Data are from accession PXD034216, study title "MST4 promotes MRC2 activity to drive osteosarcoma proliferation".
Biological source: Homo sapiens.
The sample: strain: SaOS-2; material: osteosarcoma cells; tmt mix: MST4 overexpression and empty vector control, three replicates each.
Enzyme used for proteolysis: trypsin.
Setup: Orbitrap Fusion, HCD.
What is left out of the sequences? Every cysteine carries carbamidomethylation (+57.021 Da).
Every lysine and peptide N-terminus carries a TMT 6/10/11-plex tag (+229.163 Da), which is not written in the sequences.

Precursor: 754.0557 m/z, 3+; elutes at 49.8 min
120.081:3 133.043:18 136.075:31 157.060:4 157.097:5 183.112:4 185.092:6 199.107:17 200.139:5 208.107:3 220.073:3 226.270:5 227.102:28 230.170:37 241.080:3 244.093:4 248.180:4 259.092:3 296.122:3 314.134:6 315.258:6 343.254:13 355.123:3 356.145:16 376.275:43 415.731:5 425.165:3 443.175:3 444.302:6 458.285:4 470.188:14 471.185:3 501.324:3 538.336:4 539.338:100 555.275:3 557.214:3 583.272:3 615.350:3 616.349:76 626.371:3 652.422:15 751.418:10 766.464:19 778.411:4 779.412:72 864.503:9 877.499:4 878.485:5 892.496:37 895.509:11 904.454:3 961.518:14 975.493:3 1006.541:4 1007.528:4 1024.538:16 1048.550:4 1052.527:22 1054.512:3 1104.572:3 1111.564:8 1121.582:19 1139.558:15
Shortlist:
1. ITGDYLCSPEENIYK (99%)
Modifications: only the fixed ones | Molecular formula: C95[13C]8H160N20[15N]2O32S | Explained intensity: 86% | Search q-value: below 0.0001 | Measured neutral mass: 2259.145 Da | Order taken from the database: P9-E10
Ions assigned:
376.28  y1
539.34  y2
652.42  y3
766.46  y4
895.51  y5
343.25  b1
444.30  b2
501.32  b3
616.35  b4
779.41  b5
892.50  b6
1052.53  b7
1139.56  b8
877.50  y5-H2O
878.49  y5-NH3
1006.54  y6-H2O
1007.53  y6-NH3
1104.57  y7-NH3
315.26  a1
751.42  a5
864.50  a6
1024.54  a7
1111.56  a8
157.10  int(SP-CO)
185.09  int(SP)
199.11  int(PE-CO)
227.10  int(PE)
241.08  int(EE-H2O)
244.09  int(EN)
259.09  int(EE)
296.12  int(SPE-H2O)
314.13  int(SPE)
356.15  int(PEE)
443.18  int(SPEE)
470.19  int(PEEN)
583.27  int(PEENI)
133.04  imm C(cam)
136.08  imm Y
230.17  intact tag